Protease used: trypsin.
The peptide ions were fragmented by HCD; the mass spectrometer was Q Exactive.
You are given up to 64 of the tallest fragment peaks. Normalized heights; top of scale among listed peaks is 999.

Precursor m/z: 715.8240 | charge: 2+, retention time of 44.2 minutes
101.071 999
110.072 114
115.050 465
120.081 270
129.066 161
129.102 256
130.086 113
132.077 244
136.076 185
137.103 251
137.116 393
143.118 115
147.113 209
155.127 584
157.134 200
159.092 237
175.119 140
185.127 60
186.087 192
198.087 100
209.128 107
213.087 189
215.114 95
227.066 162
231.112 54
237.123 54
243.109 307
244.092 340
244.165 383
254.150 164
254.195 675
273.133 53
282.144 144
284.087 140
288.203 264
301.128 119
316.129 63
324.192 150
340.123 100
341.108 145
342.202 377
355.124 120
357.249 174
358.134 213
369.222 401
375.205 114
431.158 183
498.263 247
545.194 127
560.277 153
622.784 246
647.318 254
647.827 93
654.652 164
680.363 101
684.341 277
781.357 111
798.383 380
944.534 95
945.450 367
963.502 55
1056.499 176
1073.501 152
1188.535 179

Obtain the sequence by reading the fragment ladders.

The precursor ion (m/z 715.8240, charge 2+) has a neutral mass of 1429.633 Da.

Here is the y series, read from the C-terminus and starting from water plus a proton (19.018):
y1 155.127: +136.109 = K(+8.01)
y2 254.195: +99.068 = V
y3 369.222: +115.027 = D
y4 498.263: +129.041 = E
y5 684.341: +186.078 = W
y6 798.383: +114.042 = N
y7 945.450: +147.067 = F
y8 1073.501: +128.051 = Q
y9 1188.535: +115.034 = D
Last y ion to MH+: 242.11 = a gap consistent with N + Q

Stepping through the b ions from the N-terminus, beginning from a proton (1.007):
b? 115.050: +114.043 = possibly N, or G + G
b? 243.109: +128.059 = Q
b? 358.134: +115.025 = D

From these steps alone: [114.043]QDQFNWEDVK[Label:13C(6)15N(2)].

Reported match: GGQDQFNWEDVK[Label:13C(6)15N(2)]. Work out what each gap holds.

GG weighs 114.043, for the gap of 114.043.
The whole peptide comes to 1429.635 Da, against 1429.633 measured.

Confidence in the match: 99%
Peak identities: 155.127 is y1, 254.195 is y2, 369.222 is y3, 498.263 is y4, 684.341 is y5, 798.383 is y6, 945.450 is y7, 1073.501 is y8, 1188.535 is y9, 115.050 is b2, 243.109 is b3, 358.134 is b4, 137.116 is y1-H2O, 781.357 is y6-NH3, 340.123 is b4-H2O, 341.108 is b4-NH3, 215.114 is a3, 545.194 is int. NWED, 101.071 is imm(Q), 120.081 is imm(F), 159.092 is imm(W)